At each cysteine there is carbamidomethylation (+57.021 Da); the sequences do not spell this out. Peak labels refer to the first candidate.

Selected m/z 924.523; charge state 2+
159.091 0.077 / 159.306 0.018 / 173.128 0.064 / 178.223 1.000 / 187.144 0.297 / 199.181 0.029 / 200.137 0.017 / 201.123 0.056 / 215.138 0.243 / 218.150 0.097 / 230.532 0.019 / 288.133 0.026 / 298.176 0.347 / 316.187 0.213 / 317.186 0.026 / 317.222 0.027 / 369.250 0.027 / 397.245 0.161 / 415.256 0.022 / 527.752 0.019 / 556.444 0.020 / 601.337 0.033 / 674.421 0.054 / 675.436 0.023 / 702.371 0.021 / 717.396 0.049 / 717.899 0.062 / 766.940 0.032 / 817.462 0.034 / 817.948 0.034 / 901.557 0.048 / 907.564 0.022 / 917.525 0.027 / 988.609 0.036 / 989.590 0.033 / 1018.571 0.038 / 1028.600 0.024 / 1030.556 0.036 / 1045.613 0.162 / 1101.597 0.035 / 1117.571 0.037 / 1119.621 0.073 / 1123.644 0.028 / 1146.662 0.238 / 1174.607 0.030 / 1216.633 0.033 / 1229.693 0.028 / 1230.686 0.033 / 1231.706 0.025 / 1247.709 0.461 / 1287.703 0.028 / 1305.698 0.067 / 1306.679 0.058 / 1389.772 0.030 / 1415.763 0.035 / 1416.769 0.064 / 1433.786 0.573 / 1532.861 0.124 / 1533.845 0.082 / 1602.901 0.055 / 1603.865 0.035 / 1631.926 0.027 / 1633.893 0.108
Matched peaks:
| m/z | ion |
|---|---|
| 159.091 | immonium W |
| 187.144 | a(2)+ |
| 200.137 | y(2)-H2O+ |
| 201.123 | y(2)-NH3+ |
| 215.138 | b(2)+ |
| 218.150 | y(2)+ |
| 288.133 | int(WT) |
| 298.176 | b(3)-H2O+ |
| 316.187 | b(3)+ |
| 317.222 | y(3)+ |
| 397.245 | b(4)-H2O+ |
| 415.256 | b(4)+ |
| 601.337 | b(5)+ |
| 674.421 | y(6)+ |
| 702.371 | b(6)+ |
| 717.396 | y(13)++ |
| 717.899 | y(13)++ M+1 |
| 766.940 | y(14)++ |
| 817.462 | y(15)++ |
| 901.557 | y(8)+ |
| 988.609 | y(9)+ |
| 1028.600 | y(10)-NH3+ |
| 1045.613 | y(10)+ |
| 1146.662 | y(11)+ |
| 1174.607 | b(11)+ |
| 1229.693 | y(12)-H2O+ |
| 1230.686 | y(12)-NH3+ |
| 1247.709 | y(12)+ |
| 1415.763 | y(13)-H2O+ |
| 1416.769 | y(13)-NH3+ |
| 1433.786 | y(13)+ |
| 1532.861 | y(14)+ |
| 1633.893 | y(15)+ |
Sequences that fit:
  TITVWTTGSARPLFVAK (very strong, 99%)
Elemental formula: C86H138N22O23
Explained intensity: 65%
Neutral mass: 1847.031 Da

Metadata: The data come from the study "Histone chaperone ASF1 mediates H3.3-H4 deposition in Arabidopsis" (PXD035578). Sample origin: Arabidopsis thaliana. The sample: strain: Col-0; method: IP-MS, 140 min gradient, Orbitrap. Enzyme: trypsin. For these spectra the fragmentation method was HCD.